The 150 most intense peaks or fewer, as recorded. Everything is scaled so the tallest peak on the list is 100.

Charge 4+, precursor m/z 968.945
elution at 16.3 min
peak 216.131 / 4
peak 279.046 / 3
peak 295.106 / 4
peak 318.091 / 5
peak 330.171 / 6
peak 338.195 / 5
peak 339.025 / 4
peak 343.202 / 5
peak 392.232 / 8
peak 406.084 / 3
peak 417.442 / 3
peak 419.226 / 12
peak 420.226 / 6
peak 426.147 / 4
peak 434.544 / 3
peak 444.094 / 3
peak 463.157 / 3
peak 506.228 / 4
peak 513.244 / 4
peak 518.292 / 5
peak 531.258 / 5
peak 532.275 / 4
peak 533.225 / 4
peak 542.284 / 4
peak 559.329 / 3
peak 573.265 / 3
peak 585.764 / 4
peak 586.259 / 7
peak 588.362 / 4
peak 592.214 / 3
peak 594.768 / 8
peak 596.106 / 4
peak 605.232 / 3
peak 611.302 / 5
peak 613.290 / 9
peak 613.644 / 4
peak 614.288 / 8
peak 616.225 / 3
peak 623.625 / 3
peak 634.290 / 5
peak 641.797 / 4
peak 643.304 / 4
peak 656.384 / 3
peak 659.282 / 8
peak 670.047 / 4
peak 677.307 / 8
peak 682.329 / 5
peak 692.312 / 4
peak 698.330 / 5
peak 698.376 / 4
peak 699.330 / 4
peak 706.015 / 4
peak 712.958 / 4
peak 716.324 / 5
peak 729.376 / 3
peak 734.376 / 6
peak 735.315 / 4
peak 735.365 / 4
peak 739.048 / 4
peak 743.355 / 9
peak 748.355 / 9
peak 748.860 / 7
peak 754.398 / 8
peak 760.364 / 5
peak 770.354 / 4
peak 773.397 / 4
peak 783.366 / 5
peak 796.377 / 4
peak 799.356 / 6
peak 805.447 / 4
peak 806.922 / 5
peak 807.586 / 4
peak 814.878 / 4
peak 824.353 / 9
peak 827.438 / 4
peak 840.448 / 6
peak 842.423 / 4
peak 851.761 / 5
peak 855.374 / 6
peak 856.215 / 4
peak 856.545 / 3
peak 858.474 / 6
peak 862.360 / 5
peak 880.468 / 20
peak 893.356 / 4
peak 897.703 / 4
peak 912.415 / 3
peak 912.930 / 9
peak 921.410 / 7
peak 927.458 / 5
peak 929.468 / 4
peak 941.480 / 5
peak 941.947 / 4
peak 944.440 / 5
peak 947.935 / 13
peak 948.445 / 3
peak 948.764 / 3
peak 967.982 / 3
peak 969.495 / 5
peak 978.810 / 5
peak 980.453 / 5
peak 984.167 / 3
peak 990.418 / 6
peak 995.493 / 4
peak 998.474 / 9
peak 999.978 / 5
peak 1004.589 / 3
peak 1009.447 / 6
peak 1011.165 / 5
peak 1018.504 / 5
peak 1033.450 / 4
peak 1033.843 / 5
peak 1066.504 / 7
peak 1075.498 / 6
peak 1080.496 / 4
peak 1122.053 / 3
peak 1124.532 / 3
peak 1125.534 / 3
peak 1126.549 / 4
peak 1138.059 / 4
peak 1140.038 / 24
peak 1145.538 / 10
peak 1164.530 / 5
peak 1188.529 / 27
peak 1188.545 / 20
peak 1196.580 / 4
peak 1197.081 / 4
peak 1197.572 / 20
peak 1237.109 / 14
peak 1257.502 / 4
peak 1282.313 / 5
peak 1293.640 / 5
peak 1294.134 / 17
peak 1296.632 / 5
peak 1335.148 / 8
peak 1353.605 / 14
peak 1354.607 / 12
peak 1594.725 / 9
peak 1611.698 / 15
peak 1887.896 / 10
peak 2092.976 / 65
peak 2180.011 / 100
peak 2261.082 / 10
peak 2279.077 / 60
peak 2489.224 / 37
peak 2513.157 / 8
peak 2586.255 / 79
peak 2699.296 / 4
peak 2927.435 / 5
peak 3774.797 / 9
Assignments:
216.13 → b2
318.09 → DDS internal
330.17 → b3
463.16 → PS[+79.9663]PT internal
594.77 → b11-98(2+)
613.29 → b6-64
614.29 → b6-64 13C
643.30 → b12-98(2+)
659.28 → b6-18
677.31 → y11(2+)
698.33 → y18(3+)
748.36 → b14-98(2+)
748.86 → b14-98(2+) 13C
760.36 → y20(3+)
824.35 → b7
880.47 → y7
912.42 → y15(2+)
921.41 → b8
947.94 → y16(2+)
980.45 → b18-18(2+)
990.42 → b9-98
995.49 → y8
998.47 → y17(2+)
1122.05 → b21-18(2+)
1140.04 → y20(2+)
1188.53 → b11-98
1196.58 → y21(2+)
1197.08 → y21(2+) 13C
1293.64 → y23(2+)
1294.13 → y23(2+) 13C
1335.15 → y24-18(2+)
1353.61 → y11
1354.61 → y11 13C
1611.70 → y13
2092.98 → y18
2180.01 → y19
2261.08 → b21
2279.08 → y20
2489.22 → y22
2586.26 → y23
ID: SKNAEM[+15.9949]FPS[+79.9663]PTPPLVSPTAVIEEENDDSVREFSR as its M+1 isotope (toss-up, 60%); or SKNAEM[+15.9949]FPSPT[+79.9663]PPLVSPTAVIEEENDDSVREFSR as its M+1 isotope (long shot, 30%)
Too few site-determining ions to place the modification firmly.
Protein: Protein SRL3 (SRL3, P36167); Organism: Saccharomyces cerevisiae; Observed mass: 3871.751 Da (M+1 peak)

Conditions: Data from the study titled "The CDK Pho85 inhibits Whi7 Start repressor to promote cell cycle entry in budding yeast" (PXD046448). This one is from Saccharomyces cerevisiae. Phosphoproteomics of budding yeast comparing wild-type and pho85 deletion cells expressing GAL1-driven WHI7-HA induced with beta-estradiol. Whi7 was immunoprecipitated and phosphopeptides were enriched to find Pho85-dependent phosphorylation. Sample details: genotype: pho85 deletion; method: TiO2 phospho enrichment, timsTOF Flex ddaPASEF. The proteins had been digested by trypsin.